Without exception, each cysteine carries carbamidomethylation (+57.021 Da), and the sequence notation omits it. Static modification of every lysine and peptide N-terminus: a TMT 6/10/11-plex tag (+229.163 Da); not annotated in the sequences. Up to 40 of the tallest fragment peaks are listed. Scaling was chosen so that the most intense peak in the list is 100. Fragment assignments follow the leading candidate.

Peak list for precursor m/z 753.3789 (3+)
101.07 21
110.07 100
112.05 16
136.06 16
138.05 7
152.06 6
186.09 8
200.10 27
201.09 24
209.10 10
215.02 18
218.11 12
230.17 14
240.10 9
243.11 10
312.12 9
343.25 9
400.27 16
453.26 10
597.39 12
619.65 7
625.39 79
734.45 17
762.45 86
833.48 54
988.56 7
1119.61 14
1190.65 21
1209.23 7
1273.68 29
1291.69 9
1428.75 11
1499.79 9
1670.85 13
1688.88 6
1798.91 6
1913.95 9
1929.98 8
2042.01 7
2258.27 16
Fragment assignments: y2 218.11 | b1 343.25 | b2 400.27 | b4 625.39 | b5 762.45 | b6 833.48 | b9 1119.61 | b10 1190.65 | b11 1291.69 | b12 1428.75 | b13 1499.79 | b15 1670.85 | b16 1798.91 | y2-18 200.10 | y2-17 201.09 | b11-18 1273.68 | a4 597.39 | a5 734.45 | int(NA) 186.09 | int(HA) 209.10 | int(NQ) 243.11 | imm. Q 101.07 | imm. H 110.07 | cleaved tag 230.17
Leading candidate: IGPQHAATNATHAGNQGGQQA
Match confidence: 0.99
Not ruled out: none close
Mods: only the fixed ones; Molecular formula: C90[13C]4H149N32[15N]O32; Monoisotopic mass: 2257.1151 Da; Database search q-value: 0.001; Source protein: Ras-related protein Rab-2A (RAB2A, P61019); Observed mass: 2257.115 Da; Specificity: one end was not made by the enzyme; Residues whose order the peaks leave open: P3-Q4, A7-N9, G14-N15, G17-Q19, Q20-A21

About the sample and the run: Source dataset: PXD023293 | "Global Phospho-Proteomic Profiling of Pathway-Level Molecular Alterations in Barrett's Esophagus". The sample was prepared from Homo sapiens. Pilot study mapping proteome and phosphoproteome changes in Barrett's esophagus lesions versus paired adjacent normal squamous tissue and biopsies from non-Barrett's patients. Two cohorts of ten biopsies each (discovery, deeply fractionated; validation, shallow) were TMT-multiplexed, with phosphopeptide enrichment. Sample conditions: material: esophageal biopsy; multiplexed: Barrett's esophagus, paired adjacent normal and non-Barrett's control biopsies. Protease for the digest: trypsin. Spectra from Q Exactive HF-X. Charge deconvolution was applied to those fragments whose charge was readable.